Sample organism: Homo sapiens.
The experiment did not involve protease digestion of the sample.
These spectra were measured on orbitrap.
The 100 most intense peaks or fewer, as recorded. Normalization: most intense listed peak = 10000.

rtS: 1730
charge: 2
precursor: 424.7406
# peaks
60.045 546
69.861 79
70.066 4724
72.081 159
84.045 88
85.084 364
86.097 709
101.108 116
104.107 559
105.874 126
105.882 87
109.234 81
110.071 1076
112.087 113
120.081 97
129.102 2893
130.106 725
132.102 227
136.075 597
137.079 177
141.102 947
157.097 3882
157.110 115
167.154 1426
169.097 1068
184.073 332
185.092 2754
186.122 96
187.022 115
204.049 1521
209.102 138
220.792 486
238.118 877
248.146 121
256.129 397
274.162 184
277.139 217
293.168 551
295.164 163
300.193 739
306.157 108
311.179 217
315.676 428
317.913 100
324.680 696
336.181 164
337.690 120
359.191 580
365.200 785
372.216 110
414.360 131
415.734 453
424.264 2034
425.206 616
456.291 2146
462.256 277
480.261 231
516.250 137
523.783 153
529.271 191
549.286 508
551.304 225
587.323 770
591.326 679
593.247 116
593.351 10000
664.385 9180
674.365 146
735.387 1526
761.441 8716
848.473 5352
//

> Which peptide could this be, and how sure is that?
SPAHRPAL
Match confidence: very high

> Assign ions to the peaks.
60.045 is a(1), 70.066 is P immonium, 86.097 is L/I immonium, 110.071 is H immonium, 112.087 is R-NH3 immonium, 132.102 is y(1), 141.102 is int. PA-CO, 157.097 is a(2), 169.097 is int. PA, 185.092 is b(2), 209.102 is int. AH, 238.118 is b(3)-H2O, 256.129 is b(3), 300.193 is y(3), 306.157 is int. PAH, 359.191 is b(7)++, 415.734 is precursor-H2O++, 456.291 is y(4), 462.256 is int. PAHR, 549.286 is b(5), 593.351 is y(5), 664.385 is y(6), 761.441 is y(7), 848.473 is precursor

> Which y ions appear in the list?
y1, y3, y4, y5, y6 and y7.

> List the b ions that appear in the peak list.
b2, b3, b5 and b7.